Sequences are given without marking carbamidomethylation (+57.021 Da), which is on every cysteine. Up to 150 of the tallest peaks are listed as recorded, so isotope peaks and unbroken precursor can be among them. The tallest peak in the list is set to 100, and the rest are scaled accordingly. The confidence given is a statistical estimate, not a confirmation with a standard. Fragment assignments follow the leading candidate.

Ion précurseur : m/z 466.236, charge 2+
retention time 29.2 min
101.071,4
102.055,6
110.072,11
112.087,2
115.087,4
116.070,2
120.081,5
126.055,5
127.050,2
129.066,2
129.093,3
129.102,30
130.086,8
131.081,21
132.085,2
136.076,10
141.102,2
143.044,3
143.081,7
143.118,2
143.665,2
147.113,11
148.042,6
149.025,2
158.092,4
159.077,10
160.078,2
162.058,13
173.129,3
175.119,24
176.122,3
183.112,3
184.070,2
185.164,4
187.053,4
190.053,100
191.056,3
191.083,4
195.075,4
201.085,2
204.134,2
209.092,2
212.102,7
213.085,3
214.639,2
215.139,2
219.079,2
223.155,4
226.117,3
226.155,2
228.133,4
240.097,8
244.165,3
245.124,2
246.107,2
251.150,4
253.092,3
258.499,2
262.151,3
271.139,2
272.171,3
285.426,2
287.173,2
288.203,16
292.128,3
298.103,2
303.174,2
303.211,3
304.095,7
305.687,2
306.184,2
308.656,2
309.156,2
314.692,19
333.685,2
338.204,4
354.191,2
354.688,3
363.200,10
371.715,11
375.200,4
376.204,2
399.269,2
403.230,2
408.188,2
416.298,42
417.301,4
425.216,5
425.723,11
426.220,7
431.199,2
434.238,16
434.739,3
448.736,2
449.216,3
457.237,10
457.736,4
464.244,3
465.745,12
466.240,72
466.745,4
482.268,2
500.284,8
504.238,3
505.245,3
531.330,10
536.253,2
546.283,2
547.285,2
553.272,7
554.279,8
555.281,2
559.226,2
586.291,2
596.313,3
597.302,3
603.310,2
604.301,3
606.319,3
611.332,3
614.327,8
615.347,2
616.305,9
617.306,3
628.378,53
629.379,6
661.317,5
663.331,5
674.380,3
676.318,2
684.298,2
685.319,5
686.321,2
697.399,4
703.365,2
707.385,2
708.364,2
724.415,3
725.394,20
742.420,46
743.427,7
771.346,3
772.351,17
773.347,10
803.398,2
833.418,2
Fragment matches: 147.113 -> y1, 303.211 -> y2, 416.298 -> y3, 531.330 -> y4, 628.378 -> y5, 314.692 -> y5++, 742.420 -> y6, 371.715 -> y6++, 190.053 -> b1, 304.095 -> b2, 129.102 -> y1-H2O, 130.086 -> y1-NH3, 399.269 -> y3-NH3, 305.687 -> y5-H2O++, 724.415 -> y6-H2O, 725.394 -> y6-NH3, 363.200 -> y6-NH3++, 240.097 -> b2-CH4SO, 162.058 -> a1, 434.238 -> parent-CH4SO++, 466.240 -> parent++, 212.102 -> int NP, 213.085 -> int PD, 482.268 -> int PDLR, 112.087 -> immonium R-NH3, 191.056 -> b1 iso1, 417.301 -> y3 iso1, 434.739 -> parent-CH4SO++ iso1, 466.745 -> parent++ iso1, 629.379 -> y5 iso1, 743.427 -> y6 iso1
Shortlist: {"(ac)-M(ox)NPDLRK": "99%"}
PTMs: acetylation on the N-terminus and oxidation on M1; Formula: C38H66N12O13S; Calculated mass: 930.4593 Da; Share of listed intensity explained: 53%; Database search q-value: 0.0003; Observed mass: 930.457 Da
Likely interfering peptide: SASMQYSR, charge 2, m/z 465.21; its peaks: 159.077 -> b2, 175.119 -> y1, 246.107 -> b3, 262.151 -> y2, 425.216 -> y3, 553.272 -> y4, 771.346 -> y6

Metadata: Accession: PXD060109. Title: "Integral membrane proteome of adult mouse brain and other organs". Material from Mus musculus was analysed. Label-free quantitative proteomics of integral membrane fractions from brain and other organs of adult wild-type mice, used to compare the abundance of calcium transport systems (PMCA, NCX, SERCA) across tissues. There is one run per tissue. The sample: genotype: wild type; material: kidney; extract: integral membrane fraction (carbonate-extracted); time: adult. Peptides were produced with trypsin as the protease.